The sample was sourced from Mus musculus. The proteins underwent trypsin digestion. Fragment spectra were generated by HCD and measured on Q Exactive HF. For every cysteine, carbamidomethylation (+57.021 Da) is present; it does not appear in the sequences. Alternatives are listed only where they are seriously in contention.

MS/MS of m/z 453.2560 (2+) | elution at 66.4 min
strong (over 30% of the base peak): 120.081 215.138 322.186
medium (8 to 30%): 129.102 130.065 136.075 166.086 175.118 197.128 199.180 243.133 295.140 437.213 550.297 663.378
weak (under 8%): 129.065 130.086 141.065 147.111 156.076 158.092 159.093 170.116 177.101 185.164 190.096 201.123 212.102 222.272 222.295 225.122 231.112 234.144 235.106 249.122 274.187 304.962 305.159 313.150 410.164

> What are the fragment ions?
m/z 120.08: imm(F)
m/z 158.09: y1-NH3
m/z 175.12: y1
m/z 215.14: a2
m/z 225.12: b2-H2O
m/z 243.13: b2
m/z 305.16: y2-NH3
m/z 322.19: y2
m/z 437.21: y3
m/z 550.30: y4
m/z 663.38: y5

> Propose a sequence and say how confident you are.
ELIIDFR (0.99)